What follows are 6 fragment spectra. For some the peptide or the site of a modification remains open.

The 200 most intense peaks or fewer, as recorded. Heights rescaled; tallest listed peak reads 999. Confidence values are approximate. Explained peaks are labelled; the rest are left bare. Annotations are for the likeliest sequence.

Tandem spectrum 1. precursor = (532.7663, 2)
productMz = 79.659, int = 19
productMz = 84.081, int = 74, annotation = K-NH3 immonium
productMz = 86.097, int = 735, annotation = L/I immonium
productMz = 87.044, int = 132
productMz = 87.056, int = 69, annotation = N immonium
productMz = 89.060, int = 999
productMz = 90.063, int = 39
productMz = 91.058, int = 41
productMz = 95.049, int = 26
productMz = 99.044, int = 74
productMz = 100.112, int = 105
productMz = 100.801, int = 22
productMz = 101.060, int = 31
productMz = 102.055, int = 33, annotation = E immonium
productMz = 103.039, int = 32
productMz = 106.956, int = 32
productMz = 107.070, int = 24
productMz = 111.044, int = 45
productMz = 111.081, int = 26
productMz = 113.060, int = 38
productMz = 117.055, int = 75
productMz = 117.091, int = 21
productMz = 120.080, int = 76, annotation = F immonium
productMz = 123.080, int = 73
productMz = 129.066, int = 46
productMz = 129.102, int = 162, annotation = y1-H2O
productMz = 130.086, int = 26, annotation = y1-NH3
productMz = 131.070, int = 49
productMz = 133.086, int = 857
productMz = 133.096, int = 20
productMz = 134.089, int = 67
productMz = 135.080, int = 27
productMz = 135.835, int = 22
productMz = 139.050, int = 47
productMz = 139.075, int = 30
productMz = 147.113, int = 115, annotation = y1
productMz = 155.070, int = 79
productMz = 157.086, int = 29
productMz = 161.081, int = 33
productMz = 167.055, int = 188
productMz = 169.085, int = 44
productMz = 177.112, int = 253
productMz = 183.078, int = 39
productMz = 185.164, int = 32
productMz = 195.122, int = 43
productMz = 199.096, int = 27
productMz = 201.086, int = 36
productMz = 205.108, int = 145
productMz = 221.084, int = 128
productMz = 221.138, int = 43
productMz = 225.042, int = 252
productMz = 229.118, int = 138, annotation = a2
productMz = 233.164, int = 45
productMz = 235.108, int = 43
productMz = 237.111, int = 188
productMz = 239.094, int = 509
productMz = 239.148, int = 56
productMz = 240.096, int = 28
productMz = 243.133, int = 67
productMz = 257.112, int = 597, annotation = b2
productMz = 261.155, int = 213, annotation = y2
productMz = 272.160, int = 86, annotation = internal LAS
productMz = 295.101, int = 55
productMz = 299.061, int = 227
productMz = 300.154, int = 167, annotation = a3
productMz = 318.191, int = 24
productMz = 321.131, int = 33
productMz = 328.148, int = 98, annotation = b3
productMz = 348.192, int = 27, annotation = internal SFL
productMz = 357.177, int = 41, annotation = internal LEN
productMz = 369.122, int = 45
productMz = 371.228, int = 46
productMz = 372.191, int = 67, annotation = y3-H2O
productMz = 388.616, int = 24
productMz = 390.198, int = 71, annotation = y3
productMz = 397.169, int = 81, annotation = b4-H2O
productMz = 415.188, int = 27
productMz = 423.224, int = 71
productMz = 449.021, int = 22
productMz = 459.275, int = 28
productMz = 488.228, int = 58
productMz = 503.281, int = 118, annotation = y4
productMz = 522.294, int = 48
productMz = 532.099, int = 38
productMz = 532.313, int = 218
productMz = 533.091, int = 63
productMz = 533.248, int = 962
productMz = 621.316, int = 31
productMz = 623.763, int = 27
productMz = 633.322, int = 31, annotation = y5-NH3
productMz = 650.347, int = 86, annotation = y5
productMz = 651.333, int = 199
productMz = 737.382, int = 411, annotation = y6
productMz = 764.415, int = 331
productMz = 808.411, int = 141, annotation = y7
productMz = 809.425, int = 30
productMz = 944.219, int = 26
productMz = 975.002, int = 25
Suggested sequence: [Formyl]-DLASFLENK
P(correct): 0.85
Other possibilities: none found
Elemental formula: C47H73N11O17; Intensity explained: 31%; Bond coverage: 7 of 8; Residues whose order the peaks leave open: D1-L2

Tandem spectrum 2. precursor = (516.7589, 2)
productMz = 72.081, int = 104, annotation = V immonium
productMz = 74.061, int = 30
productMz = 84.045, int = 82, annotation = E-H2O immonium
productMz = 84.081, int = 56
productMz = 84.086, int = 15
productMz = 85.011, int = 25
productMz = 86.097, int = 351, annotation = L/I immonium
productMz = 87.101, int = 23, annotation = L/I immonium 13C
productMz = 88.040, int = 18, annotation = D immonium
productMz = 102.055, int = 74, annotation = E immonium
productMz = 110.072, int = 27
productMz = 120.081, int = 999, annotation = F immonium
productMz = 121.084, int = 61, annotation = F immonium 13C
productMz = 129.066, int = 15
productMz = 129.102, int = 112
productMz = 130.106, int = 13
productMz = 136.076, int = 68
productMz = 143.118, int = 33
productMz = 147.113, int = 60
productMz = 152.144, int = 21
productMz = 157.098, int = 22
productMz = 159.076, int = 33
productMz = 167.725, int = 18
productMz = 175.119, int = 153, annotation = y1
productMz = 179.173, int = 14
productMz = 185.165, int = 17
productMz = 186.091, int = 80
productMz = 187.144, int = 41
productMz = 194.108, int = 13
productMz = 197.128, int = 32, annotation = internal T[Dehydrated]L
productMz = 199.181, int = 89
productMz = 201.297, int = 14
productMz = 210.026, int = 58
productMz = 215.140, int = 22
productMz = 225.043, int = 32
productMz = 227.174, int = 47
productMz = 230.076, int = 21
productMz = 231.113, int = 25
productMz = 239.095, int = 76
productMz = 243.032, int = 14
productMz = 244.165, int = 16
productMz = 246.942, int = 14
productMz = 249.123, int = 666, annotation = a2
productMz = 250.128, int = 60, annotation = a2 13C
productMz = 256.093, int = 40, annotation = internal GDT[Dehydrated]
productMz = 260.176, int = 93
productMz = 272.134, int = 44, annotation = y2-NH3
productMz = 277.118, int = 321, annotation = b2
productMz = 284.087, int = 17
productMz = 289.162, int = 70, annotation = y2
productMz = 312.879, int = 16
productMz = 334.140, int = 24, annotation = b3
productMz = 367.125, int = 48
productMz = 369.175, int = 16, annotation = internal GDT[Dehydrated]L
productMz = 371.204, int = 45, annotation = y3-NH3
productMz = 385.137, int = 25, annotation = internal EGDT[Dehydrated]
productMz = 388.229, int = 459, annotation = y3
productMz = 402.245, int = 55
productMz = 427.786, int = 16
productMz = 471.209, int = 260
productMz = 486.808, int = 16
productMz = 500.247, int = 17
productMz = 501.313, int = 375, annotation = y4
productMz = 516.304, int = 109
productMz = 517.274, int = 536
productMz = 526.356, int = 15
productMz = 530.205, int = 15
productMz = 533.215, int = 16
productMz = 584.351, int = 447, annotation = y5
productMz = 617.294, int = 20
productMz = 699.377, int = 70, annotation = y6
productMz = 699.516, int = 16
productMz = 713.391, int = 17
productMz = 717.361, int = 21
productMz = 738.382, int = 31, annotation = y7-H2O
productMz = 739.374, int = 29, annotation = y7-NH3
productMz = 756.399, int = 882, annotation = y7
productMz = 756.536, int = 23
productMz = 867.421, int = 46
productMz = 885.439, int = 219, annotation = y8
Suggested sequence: FEGDT[Dehydrated]LVNR
P(correct): 0.90
Other possibilities: none found
Elemental formula: C45H69N13O15; Intensity explained: 69%; Bond coverage: 8 of 8; Residues whose order the peaks leave open: none

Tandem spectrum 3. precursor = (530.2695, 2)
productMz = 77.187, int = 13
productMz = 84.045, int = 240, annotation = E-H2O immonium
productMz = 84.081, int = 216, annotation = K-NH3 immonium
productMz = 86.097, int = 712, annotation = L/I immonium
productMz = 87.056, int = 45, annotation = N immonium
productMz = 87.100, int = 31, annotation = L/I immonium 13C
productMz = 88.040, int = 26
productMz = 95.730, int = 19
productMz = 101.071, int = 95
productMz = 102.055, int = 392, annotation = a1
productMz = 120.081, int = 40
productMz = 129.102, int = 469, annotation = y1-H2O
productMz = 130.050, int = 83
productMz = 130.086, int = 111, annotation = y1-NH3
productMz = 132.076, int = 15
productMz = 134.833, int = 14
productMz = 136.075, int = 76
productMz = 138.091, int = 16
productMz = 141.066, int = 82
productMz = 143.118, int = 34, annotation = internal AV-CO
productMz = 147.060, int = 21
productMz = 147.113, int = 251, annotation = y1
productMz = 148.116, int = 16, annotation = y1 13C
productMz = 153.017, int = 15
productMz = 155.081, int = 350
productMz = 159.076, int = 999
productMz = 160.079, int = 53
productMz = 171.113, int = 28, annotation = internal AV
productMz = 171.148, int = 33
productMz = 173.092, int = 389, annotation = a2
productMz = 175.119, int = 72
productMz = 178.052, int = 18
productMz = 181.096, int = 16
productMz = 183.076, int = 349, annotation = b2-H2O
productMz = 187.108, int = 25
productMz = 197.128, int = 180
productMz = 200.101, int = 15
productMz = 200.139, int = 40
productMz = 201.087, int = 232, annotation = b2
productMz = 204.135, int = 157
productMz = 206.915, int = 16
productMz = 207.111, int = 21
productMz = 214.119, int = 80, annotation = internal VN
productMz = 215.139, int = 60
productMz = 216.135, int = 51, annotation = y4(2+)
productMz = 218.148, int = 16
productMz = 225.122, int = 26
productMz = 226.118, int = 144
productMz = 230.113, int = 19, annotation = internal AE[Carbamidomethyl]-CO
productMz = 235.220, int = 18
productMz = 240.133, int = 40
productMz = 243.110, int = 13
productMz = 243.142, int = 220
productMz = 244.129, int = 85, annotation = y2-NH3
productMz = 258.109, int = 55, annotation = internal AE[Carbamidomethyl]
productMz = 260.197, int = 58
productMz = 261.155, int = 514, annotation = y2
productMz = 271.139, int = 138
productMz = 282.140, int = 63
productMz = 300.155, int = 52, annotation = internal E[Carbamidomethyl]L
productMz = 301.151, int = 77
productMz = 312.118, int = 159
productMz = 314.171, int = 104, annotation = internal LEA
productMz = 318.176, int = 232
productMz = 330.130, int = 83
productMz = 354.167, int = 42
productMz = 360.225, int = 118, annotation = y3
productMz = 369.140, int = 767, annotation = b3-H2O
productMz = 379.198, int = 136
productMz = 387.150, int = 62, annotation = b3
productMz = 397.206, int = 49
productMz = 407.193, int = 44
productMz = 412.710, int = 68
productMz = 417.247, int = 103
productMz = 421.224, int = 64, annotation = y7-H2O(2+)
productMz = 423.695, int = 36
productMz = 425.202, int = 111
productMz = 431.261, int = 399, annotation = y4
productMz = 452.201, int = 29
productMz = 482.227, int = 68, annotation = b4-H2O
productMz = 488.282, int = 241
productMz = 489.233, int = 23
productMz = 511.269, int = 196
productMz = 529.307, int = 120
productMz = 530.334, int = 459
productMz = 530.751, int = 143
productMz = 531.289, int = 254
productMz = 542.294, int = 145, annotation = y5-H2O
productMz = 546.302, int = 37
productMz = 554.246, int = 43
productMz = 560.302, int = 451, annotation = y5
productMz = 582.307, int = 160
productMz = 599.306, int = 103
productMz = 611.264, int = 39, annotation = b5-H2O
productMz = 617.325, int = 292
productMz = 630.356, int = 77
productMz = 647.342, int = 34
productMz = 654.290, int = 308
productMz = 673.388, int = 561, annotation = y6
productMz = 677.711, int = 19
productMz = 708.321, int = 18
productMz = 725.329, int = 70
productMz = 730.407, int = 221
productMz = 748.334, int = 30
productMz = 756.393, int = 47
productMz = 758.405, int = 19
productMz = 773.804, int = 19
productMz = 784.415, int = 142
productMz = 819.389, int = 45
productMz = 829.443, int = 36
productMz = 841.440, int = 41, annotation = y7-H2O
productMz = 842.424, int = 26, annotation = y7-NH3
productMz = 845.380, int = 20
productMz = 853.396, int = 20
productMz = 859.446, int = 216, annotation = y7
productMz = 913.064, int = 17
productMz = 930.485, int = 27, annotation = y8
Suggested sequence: EAE[Carbamidomethyl]LEAVNK
P(correct): 0.70
Other possibilities: EAELE[Carbamidomethyl]AVNK [0.05]

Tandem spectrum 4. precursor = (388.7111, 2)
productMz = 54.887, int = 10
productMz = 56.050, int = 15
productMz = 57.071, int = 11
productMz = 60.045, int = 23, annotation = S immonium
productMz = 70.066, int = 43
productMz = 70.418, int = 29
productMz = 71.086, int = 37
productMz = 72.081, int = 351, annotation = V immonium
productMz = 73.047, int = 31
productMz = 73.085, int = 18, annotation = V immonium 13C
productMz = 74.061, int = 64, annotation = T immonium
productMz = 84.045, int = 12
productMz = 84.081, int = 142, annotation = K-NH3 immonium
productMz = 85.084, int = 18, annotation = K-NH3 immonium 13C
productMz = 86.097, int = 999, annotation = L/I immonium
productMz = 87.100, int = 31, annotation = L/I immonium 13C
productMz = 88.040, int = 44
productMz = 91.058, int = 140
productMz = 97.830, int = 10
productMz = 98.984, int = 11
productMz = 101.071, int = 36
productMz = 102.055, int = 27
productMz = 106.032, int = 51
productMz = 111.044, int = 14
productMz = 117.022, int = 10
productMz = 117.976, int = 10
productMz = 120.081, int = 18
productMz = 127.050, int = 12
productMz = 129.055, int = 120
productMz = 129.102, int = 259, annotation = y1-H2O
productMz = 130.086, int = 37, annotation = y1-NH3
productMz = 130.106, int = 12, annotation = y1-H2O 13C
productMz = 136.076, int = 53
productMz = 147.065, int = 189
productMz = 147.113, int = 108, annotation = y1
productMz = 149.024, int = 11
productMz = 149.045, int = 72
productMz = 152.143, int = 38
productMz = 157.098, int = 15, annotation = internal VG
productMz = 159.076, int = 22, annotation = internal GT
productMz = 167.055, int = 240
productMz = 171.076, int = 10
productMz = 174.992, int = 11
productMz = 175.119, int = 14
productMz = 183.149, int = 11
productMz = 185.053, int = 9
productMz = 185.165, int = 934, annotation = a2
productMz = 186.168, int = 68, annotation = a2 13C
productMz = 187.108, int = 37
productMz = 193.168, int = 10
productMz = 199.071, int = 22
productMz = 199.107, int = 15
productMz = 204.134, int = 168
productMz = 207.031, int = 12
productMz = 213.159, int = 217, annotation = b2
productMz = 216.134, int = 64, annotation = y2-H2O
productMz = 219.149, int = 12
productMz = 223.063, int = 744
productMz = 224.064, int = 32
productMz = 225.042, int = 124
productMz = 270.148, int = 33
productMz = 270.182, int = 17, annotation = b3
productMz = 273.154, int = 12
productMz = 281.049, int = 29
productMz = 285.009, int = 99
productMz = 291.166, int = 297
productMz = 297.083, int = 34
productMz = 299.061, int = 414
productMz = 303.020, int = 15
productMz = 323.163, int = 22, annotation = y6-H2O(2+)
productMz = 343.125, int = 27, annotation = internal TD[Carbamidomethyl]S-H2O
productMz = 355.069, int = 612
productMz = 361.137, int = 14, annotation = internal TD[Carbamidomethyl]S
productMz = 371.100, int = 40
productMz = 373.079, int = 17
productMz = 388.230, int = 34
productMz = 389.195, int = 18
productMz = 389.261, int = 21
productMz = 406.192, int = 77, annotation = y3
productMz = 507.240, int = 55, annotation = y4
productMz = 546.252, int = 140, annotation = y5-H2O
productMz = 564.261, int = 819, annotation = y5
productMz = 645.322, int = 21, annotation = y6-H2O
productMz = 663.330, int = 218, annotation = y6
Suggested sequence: LVGTD[Carbamidomethyl]SK
P(correct): 0.35
Other possibilities: none found

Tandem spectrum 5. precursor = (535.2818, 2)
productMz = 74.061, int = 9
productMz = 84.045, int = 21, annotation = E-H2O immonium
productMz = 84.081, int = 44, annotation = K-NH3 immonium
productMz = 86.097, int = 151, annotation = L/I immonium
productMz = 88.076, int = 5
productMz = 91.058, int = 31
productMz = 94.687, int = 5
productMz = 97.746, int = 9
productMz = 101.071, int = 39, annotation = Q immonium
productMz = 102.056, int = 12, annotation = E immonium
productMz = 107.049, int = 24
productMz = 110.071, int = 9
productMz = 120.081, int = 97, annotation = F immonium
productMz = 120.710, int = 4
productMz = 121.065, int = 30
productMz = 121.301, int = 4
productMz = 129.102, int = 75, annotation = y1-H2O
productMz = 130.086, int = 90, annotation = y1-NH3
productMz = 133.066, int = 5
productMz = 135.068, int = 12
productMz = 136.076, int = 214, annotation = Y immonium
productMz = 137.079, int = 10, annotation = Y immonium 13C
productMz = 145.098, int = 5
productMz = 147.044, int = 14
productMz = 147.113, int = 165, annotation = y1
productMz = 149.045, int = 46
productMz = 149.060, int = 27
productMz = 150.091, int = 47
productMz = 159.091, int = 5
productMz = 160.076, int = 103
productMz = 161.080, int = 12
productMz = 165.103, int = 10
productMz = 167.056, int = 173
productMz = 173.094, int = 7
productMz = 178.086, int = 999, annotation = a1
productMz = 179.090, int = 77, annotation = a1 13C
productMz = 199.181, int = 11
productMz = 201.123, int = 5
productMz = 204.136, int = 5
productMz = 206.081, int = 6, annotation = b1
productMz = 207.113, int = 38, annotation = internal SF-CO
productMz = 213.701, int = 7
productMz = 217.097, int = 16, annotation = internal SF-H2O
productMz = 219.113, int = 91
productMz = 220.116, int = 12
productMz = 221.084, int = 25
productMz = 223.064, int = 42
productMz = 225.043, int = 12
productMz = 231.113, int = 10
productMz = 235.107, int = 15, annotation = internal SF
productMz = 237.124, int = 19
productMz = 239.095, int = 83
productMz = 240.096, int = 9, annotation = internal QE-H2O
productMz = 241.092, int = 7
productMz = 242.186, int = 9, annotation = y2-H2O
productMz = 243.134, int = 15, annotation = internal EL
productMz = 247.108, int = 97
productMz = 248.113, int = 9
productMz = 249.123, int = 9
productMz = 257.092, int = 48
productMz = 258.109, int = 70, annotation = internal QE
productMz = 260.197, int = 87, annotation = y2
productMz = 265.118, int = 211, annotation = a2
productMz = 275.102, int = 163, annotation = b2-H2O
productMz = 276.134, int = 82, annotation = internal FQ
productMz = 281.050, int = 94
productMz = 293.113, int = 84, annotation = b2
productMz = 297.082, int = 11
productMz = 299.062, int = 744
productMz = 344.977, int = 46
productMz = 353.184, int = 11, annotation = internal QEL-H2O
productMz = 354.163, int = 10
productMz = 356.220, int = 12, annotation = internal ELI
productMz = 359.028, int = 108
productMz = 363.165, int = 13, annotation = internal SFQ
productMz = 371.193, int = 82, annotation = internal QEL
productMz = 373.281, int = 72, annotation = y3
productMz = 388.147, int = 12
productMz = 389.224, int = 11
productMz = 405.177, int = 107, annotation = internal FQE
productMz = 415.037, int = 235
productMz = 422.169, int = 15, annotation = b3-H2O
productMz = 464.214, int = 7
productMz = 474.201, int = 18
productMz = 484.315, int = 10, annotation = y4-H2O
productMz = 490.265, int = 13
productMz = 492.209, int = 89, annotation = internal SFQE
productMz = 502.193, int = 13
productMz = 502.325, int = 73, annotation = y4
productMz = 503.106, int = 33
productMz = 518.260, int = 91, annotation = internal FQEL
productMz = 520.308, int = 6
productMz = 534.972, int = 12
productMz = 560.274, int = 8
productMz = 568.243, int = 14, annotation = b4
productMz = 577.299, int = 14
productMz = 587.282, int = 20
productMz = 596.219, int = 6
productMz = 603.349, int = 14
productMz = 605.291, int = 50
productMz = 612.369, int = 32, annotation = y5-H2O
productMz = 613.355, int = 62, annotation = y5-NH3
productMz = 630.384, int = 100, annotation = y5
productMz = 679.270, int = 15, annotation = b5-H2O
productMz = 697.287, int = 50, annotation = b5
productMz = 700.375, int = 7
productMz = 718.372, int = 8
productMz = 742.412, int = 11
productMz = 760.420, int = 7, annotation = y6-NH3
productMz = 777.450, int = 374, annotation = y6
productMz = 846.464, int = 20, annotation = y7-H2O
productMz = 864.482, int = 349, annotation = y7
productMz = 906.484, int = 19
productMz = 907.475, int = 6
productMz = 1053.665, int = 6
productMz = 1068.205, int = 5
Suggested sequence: [Acetyl]-YSFQELIK
P(correct): 0.85
Other possibilities: none found
Elemental formula: C51H76N10O15; Intensity explained: 63%; Bond coverage: 7 of 7; Residues whose order the peaks leave open: none

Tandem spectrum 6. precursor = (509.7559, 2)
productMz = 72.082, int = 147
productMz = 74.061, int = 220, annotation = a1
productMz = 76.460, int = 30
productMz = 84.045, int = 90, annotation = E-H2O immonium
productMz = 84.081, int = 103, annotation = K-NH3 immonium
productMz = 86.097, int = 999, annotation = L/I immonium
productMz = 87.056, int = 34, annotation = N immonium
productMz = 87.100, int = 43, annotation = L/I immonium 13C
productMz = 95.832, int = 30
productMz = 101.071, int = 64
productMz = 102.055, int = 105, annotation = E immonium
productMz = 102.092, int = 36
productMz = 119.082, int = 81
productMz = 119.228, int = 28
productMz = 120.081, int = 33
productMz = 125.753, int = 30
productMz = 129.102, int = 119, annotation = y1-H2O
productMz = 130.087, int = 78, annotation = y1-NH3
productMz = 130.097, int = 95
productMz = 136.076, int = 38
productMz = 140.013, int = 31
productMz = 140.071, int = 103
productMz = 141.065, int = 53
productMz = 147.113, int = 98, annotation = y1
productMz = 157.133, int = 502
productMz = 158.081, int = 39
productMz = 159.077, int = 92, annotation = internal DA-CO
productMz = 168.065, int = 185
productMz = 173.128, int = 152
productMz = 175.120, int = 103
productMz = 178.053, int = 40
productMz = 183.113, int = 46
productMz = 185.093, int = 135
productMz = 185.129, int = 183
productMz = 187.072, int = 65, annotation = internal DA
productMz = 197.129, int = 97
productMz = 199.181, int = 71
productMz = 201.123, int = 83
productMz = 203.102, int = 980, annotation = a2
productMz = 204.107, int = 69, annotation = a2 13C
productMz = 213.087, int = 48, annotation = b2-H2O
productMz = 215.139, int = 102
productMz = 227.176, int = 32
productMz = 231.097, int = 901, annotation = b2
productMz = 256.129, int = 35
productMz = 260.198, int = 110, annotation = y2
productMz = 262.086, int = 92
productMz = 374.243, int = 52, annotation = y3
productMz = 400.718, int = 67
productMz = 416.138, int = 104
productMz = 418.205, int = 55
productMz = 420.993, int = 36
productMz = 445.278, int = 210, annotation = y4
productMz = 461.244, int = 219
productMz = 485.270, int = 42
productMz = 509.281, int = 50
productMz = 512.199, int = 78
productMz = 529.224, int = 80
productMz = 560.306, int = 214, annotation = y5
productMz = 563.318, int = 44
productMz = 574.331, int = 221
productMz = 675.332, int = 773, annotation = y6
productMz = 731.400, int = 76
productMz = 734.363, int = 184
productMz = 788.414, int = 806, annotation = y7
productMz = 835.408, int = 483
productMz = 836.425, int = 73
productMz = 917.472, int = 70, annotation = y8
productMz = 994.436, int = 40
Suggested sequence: TEIN[Deamidated]DANLK
P(correct): 0.99
Other possibilities: none found
Elemental formula: C42H71N11O18; Intensity explained: 58%; Bond coverage: 8 of 8; Residues whose order the peaks leave open: none

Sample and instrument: The sample originates from Flavobacterium johnsoniae. The study asks which PorP/SprF-like shuttle proteins recognize Type B C-terminal domains (CTDs) of type IX secretion substrates in Flavobacterium johnsoniae. Strains producing sfGFP fused to various CTDs, or periplasmic sfGFP as a control, were cross-linked and anti-GFP pull-downs were analysed by label-free quantitative proteomics, with three biological replicates each injected three times. The protease here was trypsin. Which instrument? Q Exactive Plus. Processing: isotope clusters collapsed and converted to charge 1; other peaks left as measured.